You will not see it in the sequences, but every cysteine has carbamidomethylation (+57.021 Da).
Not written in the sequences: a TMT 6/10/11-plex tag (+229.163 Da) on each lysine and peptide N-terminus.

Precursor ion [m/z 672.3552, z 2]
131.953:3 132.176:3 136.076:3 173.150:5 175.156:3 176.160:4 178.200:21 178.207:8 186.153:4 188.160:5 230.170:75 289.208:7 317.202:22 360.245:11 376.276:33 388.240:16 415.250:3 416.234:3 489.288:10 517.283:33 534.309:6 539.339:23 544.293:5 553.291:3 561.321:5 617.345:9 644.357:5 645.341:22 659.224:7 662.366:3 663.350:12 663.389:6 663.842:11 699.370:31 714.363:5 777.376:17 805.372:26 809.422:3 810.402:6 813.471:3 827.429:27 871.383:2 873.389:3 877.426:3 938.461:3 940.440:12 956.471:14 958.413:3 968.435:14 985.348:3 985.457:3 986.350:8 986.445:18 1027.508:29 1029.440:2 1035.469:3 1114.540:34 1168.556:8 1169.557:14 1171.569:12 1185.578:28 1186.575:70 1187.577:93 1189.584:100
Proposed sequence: SAEQCYK (almost certain, 99%)
Molecular formula: C52[13C]8H96N12[15N]2O18S
Precursor error: +0.1 ppm
Explained intensity: 48%
Cleavages seen: 6 of 6
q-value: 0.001
Protein match: NADP-dependent malic enzyme (Me1, P06801)
Measured neutral mass: 1342.696 Da
Annotated peaks:
- cleaved tag, 230.170
- b_3, 517.283
- y_1, 376.276
- y_3, 699.370
- y_6, 1027.508
- y_4, 827.429
- b_5, 805.372
- y_2, 539.339
- b_1, 317.202
- b_4, 645.341
- a_5, 777.376
- b_2, 388.240
- y_5, 956.471
- b_6, 968.435
- a_6, 940.440
- prec-H2O(2+), 663.350
- prec-NH3(2+), 663.842
- a_2, 360.245
- a_3, 489.288
- a_4, 617.345
- a_1, 289.208
- y_4-NH3, 810.402
- immonium Y, 136.076
- y_4-H2O, 809.422
- y_5-H2O, 938.461

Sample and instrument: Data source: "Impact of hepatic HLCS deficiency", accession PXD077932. Organism: Mus musculus. Sample conditions: run type: fraction series; material: liver; genotype: Hlcs floxed; time: 24 h fasted; tmt mix: eGFP-injected control and iCre-injected Hlcs liver knockout; fraction: 16. Proteins were digested with trypsin. Spectra from Orbitrap Fusion Lumos, fragmentation method HCD.